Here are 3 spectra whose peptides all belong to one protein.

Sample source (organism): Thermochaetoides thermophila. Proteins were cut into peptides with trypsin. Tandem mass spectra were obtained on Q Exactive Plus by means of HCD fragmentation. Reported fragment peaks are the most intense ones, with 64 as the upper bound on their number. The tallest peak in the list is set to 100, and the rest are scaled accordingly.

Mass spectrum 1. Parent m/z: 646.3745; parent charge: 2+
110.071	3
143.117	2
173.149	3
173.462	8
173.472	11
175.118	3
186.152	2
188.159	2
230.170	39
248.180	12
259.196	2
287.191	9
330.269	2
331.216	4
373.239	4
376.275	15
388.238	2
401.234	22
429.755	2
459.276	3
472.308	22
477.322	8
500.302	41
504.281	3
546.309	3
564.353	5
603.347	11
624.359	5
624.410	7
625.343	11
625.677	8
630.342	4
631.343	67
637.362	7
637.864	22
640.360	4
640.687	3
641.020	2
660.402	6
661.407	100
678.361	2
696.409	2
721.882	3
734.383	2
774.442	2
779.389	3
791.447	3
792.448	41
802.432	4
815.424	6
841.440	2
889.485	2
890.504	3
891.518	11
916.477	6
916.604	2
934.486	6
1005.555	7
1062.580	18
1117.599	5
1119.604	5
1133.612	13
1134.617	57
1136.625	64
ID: (tmt)-GNVMPSTK(tmt) 99%
Labelled peaks: 661.41: y4 | 631.34: b4 | 500.30: b3 | 792.45: y5 | 230.17: cleaved tag | 472.31: a3 | 401.23: b2 | 637.86: parent-17(2+) | 376.28: y1 | 603.35: a4 | 891.52: y6 | 287.19: b1 | 477.32: y2 | 1005.56: y7 | 815.42: b6 | 916.48: b7 | 564.35: y3 | 373.24: a2 | 259.20: a1 | 774.44: y5-18

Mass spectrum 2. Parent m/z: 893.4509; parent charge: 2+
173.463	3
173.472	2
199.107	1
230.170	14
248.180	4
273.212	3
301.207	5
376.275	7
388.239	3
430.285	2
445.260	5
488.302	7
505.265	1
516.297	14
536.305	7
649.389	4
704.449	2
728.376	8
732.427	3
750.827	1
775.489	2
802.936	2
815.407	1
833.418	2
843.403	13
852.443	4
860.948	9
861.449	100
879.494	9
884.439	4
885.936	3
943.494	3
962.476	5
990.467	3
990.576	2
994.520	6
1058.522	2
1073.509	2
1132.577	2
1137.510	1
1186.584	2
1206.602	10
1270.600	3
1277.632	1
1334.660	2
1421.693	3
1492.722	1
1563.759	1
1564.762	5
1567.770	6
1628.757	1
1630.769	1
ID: (tmt)-ASGAPDDFM(ox)IC(cam)K(tmt) 99%
Labelled peaks: 861.45: parent-64(2+) | 230.17: cleaved tag | 516.30: b4 | 843.40: b7 | 1206.60: y8-64 | 879.49: y5-64 | 728.38: b6 | 376.28: y1 | 536.31: y2 | 488.30: a4 | 994.52: y6-64 | 962.48: a8 | 301.21: b1 | 445.26: b3 | 884.44: parent-18(2+) | 649.39: y3 | 388.24: b2 | 1270.60: y8 | 273.21: a1 | 1421.69: y11-64 | 732.43: y4-64 | 990.47: b8 | 943.49: y5 | 1073.51: b9-64 | 1186.58: b10-64 | 1058.52: y6 | 1334.66: y10-64 | 1137.51: b9 | 815.41: a7 | 1277.63: y9-64

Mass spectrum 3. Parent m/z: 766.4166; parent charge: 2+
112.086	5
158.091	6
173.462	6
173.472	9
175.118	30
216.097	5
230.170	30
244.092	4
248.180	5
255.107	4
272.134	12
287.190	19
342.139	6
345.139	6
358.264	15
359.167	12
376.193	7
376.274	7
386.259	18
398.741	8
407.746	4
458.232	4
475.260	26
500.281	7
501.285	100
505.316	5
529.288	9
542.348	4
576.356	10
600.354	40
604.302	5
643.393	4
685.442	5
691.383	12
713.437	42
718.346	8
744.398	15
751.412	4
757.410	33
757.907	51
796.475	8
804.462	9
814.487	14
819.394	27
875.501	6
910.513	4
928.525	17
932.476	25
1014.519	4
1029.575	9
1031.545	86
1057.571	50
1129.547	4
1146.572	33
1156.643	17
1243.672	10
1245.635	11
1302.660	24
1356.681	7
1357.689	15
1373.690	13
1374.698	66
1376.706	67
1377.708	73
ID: (tmt)-GVDVITNEVSNR 99%
Labelled peaks: 501.29: b3 | 1031.55: y9 | 757.91: parent-17(2+) | 1057.57: b8 | 713.44: b5 | 600.35: b4 | 1146.57: y10 | 757.41: parent-18(2+) | 230.17: cleaved tag | 175.12: y1 | 819.39: y7 | 475.26: y4 | 932.48: y8 | 287.19: b1 | 386.26: b2 | 928.53: b7 | 1156.64: b9 | 358.26: a2 | 814.49: b6 | 359.17: y3-17 | 272.13: y2-17 | 1245.64: y11 | 1243.67: b10 | 1029.58: a8 | 718.35: y6 | 796.48: b6-18 | 376.19: y3 | 345.14: TNE internal | 158.09: y1-17 | 112.09: immonium R-17 | 685.44: a5 | 604.30: y5 | 216.10: TN internal | 244.09: NE internal | 458.23: y4-17 | 1129.55: y10-17 | 1014.52: y9-17 | 910.51: b7-18

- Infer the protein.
  Uncharacterized protein (CTHT_0029880, G0S8H3, Chaetomium thermophilum).

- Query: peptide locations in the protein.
  GVDVITNEVSNR (22-33), GNVMPSTK (423-430), ASGAPDDFMICK (470-481).

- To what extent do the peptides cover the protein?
  That is 32 of 757 residues, so 4%.